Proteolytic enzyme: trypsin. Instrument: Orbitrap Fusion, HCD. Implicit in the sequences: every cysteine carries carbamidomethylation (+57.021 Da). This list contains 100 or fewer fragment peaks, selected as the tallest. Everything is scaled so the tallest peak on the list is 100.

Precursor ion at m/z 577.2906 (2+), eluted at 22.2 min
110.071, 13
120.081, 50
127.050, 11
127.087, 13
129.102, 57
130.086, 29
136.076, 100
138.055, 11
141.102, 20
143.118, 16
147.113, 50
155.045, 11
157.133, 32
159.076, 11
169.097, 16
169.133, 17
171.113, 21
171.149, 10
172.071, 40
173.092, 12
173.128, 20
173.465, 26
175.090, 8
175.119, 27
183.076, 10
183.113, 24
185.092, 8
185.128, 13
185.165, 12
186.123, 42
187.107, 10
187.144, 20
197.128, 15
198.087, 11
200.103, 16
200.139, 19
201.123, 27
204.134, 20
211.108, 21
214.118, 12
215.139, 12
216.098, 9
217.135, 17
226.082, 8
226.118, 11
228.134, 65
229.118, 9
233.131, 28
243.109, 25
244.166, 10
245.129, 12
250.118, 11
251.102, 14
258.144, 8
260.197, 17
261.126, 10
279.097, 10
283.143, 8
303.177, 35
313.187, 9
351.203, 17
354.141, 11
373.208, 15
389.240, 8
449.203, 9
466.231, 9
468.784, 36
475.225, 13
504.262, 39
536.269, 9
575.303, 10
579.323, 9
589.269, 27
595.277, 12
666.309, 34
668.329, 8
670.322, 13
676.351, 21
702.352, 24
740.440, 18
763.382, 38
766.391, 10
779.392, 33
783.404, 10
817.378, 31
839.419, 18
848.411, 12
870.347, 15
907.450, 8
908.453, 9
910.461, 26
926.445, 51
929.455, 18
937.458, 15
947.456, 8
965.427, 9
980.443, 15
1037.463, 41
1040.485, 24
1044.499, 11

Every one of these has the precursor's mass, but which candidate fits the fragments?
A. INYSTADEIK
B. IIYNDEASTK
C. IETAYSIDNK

A
Matched b and y ions stand at 10 for A, 2 for B and 2 for C.

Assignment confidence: 99%
Explained peaks:
- 129.102: y1-18
- 130.086: y1-17
- 136.076: imm(Y)
- 147.113: y1
- 200.139: a2
- 211.108: b2-17
- 228.134: b2
- 260.197: y2
- 389.240: y3
- 504.262: y4
- 575.303: y5
- 676.351: y6
- 763.382: y7
- 926.445: y8
- 1040.485: y9